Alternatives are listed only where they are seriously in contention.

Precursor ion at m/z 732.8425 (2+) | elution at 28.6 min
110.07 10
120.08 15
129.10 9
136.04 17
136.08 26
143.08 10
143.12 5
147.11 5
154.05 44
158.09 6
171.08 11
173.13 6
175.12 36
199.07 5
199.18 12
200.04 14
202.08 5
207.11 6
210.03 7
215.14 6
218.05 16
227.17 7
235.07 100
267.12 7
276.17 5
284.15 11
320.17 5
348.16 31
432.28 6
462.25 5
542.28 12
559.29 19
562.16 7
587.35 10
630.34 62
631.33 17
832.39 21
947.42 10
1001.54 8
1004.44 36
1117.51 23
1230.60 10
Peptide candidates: {"SM(+15.99)IIGDSDAPWTR": "high, 99%"}
PTMs: oxidation on M2
Formula: C62H97N17O22S
Calculated mass: 1463.6715 Da
Precursor mass error: -0.7 ppm
Intensity explained: 57%
Bond coverage: 9 of 12
From protein: Huntingtin-associated protein 1 (Hap1, O35668)
Position in protein: 67-79
Protein's organism: Mus musculus
Observed mass: 1463.670 Da
Peak annotations:
y1-NH3 158.09
b2-CH4SO 171.08
y1 175.12
int II-CO 199.18
int II 227.17
b2 235.07
y2 276.17
a3 320.17
b3 348.16
y3 462.25
y4-NH3 542.28
y5 630.34
y7 832.39
y8 947.42
y9 1004.44
y10 1117.51
y11 1230.60

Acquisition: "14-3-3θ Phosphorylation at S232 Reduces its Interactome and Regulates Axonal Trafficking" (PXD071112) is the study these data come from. The specimen is from Mus musculus. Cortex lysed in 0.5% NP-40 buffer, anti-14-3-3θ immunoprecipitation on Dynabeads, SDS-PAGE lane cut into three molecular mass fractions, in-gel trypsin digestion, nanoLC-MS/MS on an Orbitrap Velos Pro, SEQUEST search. Experimental condition: material: cerebral cortex; genotype: 14-3-3θ S232A knock-in; sex: male; time: 3 months of age; extract: anti-14-3-3θ immunoprecipitation. Digestion enzyme: trypsin. The peptide ions were fragmented by HCD; the mass spectrometer was LTQ Orbitrap Velos.